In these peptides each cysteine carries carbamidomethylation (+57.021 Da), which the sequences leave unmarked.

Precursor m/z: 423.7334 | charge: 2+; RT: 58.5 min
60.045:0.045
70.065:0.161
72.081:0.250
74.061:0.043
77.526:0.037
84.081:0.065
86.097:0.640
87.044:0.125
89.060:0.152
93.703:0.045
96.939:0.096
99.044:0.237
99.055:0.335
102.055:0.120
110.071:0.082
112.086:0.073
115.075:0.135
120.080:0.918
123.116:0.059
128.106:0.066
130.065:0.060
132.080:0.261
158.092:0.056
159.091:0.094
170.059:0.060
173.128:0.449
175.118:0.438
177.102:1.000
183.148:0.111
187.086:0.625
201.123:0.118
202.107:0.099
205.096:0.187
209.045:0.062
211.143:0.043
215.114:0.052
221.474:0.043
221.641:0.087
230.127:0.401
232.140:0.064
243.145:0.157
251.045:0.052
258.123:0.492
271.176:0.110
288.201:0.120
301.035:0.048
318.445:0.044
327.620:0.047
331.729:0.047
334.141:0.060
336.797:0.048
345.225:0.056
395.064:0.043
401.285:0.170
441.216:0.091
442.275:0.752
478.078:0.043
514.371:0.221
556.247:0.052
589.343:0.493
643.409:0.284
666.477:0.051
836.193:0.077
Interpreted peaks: y1 +R (175.118); y2 +G (232.140); y3 +I (345.225); y4 +P (442.275); y4^2 (221.641); y5 +F (589.343); b2 +AW (258.123); y1-NH3 (158.092); y2-NH3 (215.114); a2 (230.127); internal PI-CO (183.148); internal PI (211.143); Imm-P (70.065); Imm-L/I (86.097); Imm-R-NH3 (112.086); Imm-F (120.080); Imm-W (159.091)
Peptide call: AWFPIGR, 99%
Mods: none
Molecular formula: C42H59N11O8
Precursor error: -3.0 ppm
Bond coverage: 5 of 6
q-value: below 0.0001
Source protein: HIRAN domain family (NITMOv2_1463, A0A0K2GAB7)
Organism: Nitrospira moscoviensis
Further peaks fit a co-eluting peptide: GFEIILR, charge 2, m/z 424.25; its peaks: b2 (205.096); y2 (288.201); b3 (334.141); y3 (401.285); y4 (514.371); y5 (643.409)

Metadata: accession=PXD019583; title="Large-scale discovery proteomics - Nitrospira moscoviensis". Source organism: Nitrospira moscoviensis. Recorded for this sample: run type: fraction series; strain: M-1; genome: NZ_CP011801.1; material: cells; medium: NOB mineral salts medium with nitrite; setting: membrane bioreactor, steady state; extract: soluble protein fraction, high pH reversed-phase fractionated; fraction: high pH fraction 8. The peptides come from proteins digested with trypsin. Run on Q Exactive.